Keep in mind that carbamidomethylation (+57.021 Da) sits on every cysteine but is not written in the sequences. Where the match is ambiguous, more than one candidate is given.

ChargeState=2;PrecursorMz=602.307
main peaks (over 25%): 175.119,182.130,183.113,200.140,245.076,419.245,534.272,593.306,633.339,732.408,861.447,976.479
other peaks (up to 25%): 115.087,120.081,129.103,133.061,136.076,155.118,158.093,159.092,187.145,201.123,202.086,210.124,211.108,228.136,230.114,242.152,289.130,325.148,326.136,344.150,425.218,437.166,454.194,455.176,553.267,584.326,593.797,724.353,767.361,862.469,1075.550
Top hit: QVDEVVDIMR
Confidence: 99%
Peptide ends: one end was not made by the enzyme
Annotation:
y1: 175.119
y3: 419.245
y4: 534.272
y5: 633.339
y6: 732.408
y7: 861.447
y8: 976.479
y9: 1075.550
b2: 228.136
y1-NH3: 158.093
y2-NH3: 289.130
b2-H2O: 210.124
b2-NH3: 211.108
b3-H2O: 325.148
b3-NH3: 326.136
b4-H2O: 454.194
b4-NH3: 455.176
b5-H2O: 553.267
b7-H2O: 767.361
a2: 200.140
precursor-H2O 2+: 593.306
precursor-NH3 2+: 593.797
int(DE): 245.076

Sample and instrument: The origin of the sample is Homo sapiens. Sample conditions: material: laser-microdissected kidney biopsy tissue (FFPE); clinical group: idiopathic nephrotic syndrome. The peptides result from digestion with trypsin. These are HCD spectra acquired on Orbitrap Exploris 480.